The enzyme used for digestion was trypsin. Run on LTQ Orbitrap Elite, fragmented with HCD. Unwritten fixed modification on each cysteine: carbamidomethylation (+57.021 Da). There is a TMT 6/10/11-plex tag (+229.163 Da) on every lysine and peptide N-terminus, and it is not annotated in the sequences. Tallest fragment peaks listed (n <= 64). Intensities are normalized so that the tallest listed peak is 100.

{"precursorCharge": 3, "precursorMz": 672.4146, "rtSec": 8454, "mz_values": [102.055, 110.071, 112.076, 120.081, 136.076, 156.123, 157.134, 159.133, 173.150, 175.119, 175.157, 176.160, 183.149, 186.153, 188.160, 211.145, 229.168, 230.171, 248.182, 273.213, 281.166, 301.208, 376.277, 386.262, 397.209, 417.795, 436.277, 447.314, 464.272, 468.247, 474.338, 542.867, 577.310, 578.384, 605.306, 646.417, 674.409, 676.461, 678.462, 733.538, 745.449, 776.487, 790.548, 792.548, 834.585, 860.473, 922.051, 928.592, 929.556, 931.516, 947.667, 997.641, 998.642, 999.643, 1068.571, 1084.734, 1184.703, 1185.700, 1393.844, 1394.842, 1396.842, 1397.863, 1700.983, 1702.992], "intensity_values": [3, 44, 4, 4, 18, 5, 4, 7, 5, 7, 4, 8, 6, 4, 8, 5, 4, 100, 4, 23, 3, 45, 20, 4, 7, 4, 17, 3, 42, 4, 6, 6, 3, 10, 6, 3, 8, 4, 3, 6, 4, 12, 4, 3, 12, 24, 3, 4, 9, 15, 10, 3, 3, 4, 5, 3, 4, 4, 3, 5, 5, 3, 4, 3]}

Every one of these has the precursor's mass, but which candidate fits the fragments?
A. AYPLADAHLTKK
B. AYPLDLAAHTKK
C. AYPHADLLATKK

A, which is AYPLADAHLTKK. How many b and y ions match? 17 for A, 8 for B and 7 for C.

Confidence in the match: 99%
Peak identities:
230.171 → tag ion
301.208 → b(1)
110.071 → imm H
464.272 → b(2)
860.473 → b(6)
273.213 → a(1)
376.277 → y(1)
136.076 → imm Y
436.277 → a(2)
931.516 → b(7)
834.585 → y(3)
776.487 → y(10) 2+
947.667 → y(4)
578.384 → y(6) 2+
674.409 → b(4)
397.209 → internal PLAD
733.538 → y(2)
474.338 → y(4) 2+
542.867 → y(5) 2+
183.149 → internal PL-CO
605.306 → internal PLADAH
211.145 → internal PL
1068.571 → b(8)
417.795 → y(3) 2+
468.247 → internal PLADA
745.449 → b(5)
646.417 → a(4)
1084.734 → y(5)